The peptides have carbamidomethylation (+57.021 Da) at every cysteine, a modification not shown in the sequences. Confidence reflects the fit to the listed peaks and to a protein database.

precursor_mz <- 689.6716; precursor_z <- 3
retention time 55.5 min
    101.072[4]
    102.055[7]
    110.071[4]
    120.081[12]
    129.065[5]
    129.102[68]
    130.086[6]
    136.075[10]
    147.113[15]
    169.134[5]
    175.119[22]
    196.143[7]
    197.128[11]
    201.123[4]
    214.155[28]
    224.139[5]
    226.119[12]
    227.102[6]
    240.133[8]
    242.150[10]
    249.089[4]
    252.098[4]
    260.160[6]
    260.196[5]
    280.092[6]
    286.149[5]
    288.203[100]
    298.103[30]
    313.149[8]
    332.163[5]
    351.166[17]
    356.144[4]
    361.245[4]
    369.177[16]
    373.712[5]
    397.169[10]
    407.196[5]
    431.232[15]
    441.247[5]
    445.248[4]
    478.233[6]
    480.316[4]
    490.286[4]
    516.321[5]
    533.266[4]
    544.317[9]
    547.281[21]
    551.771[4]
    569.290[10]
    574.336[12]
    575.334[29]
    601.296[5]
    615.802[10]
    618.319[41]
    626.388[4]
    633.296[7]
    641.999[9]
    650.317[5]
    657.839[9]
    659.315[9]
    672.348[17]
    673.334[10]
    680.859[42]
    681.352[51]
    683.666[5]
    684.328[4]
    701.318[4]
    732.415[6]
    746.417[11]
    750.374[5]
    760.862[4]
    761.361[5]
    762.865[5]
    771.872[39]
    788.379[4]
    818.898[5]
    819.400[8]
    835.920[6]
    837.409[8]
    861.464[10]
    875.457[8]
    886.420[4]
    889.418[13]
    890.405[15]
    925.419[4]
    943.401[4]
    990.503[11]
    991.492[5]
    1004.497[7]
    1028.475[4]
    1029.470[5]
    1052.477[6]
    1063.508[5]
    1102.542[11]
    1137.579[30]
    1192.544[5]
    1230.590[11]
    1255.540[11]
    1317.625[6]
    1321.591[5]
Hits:
1. [Formyl]-DGPVKPQSPEEEKAGSDLR, 60%
Precursor neutral mass: 2065.993 Da
Peak identities:
* 175.119 = y1
* 288.203 = y2
* 547.281 = y5
* 618.319 = y6
* 746.417 = y7
* 373.712 = y7++
* 875.457 = y8
* 1004.497 = y9
* 1230.590 = y11
* 615.802 = y11++
* 1317.625 = y12
* 659.315 = y12++
* 771.872 = y14++
* 835.920 = y15++
* 641.999 = y18+++
* 298.103 = b3
* 397.169 = b4
* 750.374 = b7
* 837.409 = b8
* 1063.508 = b10
* 1192.544 = b11
* 1321.591 = b12
* 760.862 = b14++
* 890.405 = b17++
* 601.296 = y6-NH3
* 650.317 = y12-H2O++
* 762.865 = y14-H2O++
* 280.092 = b3-H2O
* 819.400 = b8-H2O
* 369.177 = a4
* 683.666 = precursor-H2O+++
* 313.149 = internal PQS
* 356.144 = internal PEE
* 441.247 = internal KPQS
* 101.072 = immonium Q
* 102.055 = immonium E
* 761.361 = b14++ 13C

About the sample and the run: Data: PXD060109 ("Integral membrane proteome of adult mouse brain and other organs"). In terms of species, the sample is from Mus musculus. Cleavage enzyme: trypsin.